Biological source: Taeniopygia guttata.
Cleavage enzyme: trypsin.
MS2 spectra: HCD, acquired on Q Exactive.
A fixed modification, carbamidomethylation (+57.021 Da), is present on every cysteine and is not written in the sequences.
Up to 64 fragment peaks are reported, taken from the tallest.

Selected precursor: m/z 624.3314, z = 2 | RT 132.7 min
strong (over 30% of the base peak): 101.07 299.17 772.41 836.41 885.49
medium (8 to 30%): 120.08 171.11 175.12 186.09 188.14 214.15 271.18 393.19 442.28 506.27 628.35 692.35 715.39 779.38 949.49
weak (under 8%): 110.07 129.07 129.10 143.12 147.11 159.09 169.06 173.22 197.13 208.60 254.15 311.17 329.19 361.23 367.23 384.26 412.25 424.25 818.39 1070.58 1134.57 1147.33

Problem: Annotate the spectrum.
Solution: y1 +R (175.12); y3 +AM[Oxidation] (393.19); y4 +L (506.27); y5 +W (692.35); y6 +S (779.38); y7 +G (836.41); y8 +L (949.49); y10 +GQ (1134.57); b2 +LG (171.11); b3 +Q (299.17); b4 +L (412.25); y3-CH4SO (329.19); y4-CH4SO (442.28); y5-CH4SO (628.35); y6-CH4SO (715.39); y7-CH4SO (772.41); y7-H2O (818.39); y8-CH4SO (885.49); a2 (143.12); a3 (271.18); a4 (384.26); int GQ (186.09); imm. Q (101.07); imm. W (159.09)

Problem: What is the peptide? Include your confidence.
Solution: LGQLGSWLAM[Oxidation]R
P(correct): 99%

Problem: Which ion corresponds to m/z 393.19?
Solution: Ion: y3. m/z: 393.19. Corresponds to the last 3 residues (AMR), charge 1+.

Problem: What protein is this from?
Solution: ATP synthase F(0) complex subunit f, mitochondrial (ATP5MF, A0A674G6X8), residues 49 to 59 (shared; other genes: 1).

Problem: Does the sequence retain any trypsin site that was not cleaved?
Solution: Zero missed sites.